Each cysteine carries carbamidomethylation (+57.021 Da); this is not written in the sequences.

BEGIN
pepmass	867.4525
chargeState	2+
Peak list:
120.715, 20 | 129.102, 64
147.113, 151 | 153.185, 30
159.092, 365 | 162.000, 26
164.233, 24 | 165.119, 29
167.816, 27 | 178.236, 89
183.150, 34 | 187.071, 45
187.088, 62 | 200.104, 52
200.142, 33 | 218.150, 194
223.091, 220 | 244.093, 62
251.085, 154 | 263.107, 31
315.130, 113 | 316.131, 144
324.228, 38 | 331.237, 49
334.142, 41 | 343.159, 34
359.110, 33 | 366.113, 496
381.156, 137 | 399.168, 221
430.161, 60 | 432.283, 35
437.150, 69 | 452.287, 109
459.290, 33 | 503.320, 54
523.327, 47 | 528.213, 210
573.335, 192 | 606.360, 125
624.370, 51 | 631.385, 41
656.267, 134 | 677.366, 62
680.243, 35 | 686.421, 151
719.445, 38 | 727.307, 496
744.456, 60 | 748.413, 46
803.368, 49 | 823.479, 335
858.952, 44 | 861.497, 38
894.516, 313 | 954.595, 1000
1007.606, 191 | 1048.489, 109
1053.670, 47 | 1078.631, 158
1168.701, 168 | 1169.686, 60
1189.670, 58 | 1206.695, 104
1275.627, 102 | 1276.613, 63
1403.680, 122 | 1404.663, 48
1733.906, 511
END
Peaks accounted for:
y1-H2O 129.102
y1 147.113
W immonium 159.092
int QA 200.104
y2 218.150
int WE 316.131
y3 331.237
b3-H2O 381.156
b3 399.168
y4 459.290
b4 528.213
y5 573.335
b5 656.267
y6 686.421
b6 727.307
y7 823.479
precursor-NH3^2 858.952
y8 894.516
y9 1007.606
b9 1048.489
y10 1078.631
y11-NH3 1189.670
y11 1206.695
b11 1275.627
b12 1403.680
precursor 1733.906
Putative IDs: {"(-17.03)-QTWEQALAHINQLAK": "near certain"}
Modified residues: cyclisation to pyroglutamate on the N-terminus
Precursor error: +0.4 ppm
Bond coverage: 12 of 14
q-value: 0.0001

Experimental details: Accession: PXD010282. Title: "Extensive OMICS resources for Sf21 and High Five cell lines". Species listed for the study: Spodoptera frugiperda and Trichoplusia ni. The sample: strain: High Five; material: cells; extract: tryptic peptides, high pH reversed-phase prefractionated; method: MaxQuant Andromeda peak list, HCD FTMS. Protein cleavage by trypsin. The software merged each recognised isotope cluster into one peak at charge 1.